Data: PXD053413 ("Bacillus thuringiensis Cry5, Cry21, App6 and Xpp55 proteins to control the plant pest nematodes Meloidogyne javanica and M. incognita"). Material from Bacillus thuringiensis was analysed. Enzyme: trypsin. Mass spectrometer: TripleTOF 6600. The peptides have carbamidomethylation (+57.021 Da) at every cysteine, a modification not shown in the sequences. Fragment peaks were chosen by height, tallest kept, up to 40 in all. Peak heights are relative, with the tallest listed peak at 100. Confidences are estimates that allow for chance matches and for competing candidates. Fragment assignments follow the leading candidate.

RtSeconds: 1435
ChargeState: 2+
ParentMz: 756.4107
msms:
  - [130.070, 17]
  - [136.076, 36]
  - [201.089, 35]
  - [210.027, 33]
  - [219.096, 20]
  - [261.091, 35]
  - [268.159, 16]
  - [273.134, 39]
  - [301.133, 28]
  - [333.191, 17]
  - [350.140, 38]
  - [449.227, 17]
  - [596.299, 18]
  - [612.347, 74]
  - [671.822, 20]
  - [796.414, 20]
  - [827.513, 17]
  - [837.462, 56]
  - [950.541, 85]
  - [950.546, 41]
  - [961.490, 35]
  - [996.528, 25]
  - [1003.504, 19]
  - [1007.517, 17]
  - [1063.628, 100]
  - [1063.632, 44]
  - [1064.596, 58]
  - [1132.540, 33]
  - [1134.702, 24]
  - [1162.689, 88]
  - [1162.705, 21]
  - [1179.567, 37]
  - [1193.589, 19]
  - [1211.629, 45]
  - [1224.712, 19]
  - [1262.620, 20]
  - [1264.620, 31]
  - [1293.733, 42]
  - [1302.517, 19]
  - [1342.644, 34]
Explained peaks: 219.096 -> y2 +EA, 350.140 -> y3 +M, 612.347 -> b5, 837.462 -> b7 +PQ, 950.541 -> b8 +L, 1063.628 -> b9 +L, 1162.689 -> b10 +V, 1293.733 -> b11 +M, 201.089 -> y2-H2O, 1134.702 -> a10
Assignment: RLLNDPQLLVMEA - good, 90%
Elemental formula: C66H114N18O20S
Calculated monoisotopic mass: 1510.8177 Da
Precursor mass error: -7.2 ppm
Bond coverage: 6 of 12
Measured neutral mass: 1510.807 Da
Order taken from the database: R1-D5, P6-Q7, E12-A13